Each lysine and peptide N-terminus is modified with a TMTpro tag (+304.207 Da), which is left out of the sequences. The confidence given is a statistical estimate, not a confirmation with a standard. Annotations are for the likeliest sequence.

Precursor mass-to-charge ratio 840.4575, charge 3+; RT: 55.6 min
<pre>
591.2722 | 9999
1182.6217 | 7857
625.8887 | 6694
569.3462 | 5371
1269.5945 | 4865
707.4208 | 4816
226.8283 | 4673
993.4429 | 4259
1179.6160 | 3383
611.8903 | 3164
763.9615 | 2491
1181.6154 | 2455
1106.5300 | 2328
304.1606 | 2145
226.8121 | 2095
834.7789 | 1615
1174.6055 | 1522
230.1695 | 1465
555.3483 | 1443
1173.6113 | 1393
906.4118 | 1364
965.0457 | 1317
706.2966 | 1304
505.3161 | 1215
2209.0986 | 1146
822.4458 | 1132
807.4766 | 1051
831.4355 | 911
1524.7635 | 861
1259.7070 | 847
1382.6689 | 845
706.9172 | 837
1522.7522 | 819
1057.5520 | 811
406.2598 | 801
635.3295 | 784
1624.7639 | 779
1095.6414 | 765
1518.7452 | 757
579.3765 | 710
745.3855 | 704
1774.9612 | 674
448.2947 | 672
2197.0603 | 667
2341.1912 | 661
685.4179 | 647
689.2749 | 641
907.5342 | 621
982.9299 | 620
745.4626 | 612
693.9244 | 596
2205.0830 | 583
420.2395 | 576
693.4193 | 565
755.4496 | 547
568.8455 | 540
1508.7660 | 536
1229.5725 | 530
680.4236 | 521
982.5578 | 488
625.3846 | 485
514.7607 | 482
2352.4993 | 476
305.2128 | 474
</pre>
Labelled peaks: 304.1606 y2 +ER; 591.2722 y5 +GTE; 706.2966 y6 +D; 906.4118 y8 +TV; 993.4429 y9 +S; 1106.5300 y10 +I; 1269.5945 y11 +Y; 1382.6689 y12 +I; 1624.7639 y14 +NQ; 1057.5520 y16²⁺ +GK; 406.2598 b1 +T; 448.2947 b3²⁺ +GK; 505.3161 b4²⁺ +N; 569.3462 b5²⁺ +Q; 625.8887 b6²⁺ +I; 707.4208 b7²⁺ +Y; 763.9615 b8²⁺ +I; 807.4766 b9²⁺ +S; 907.5342 b11²⁺ +TV; 965.0457 b12²⁺ +D; 689.2749 y6-NH3; 755.4496 b8-NH3²⁺; 834.7789 prec-NH3³⁺; 305.2128 intact tag
Candidate: TGKNQIYISTVDGTEER 0.99
Explained intensity: 53% | Backbone bonds with an ion: 11 of 16 | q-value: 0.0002 | Protein: Tol-Pal system protein TolB (tolB, Q6MRB2) | Species: Bdellovibrio bacteriovorus | Residues whose order the peaks leave open: G2-K3, T10-V11, G13-E15, E16-R17

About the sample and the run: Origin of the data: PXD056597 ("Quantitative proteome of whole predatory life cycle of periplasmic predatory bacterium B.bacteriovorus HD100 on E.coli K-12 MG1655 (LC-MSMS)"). Taxonomy: Bdellovibrio bacteriovorus HD100. Sample conditions: strain: HD100 and K-12 MG1655; material: cell pellet; genotype: wild type; medium: Ca/HEPES buffer. Peptides were generated by digestion with trypsin. Instrument for these spectra: Orbitrap Fusion Lumos.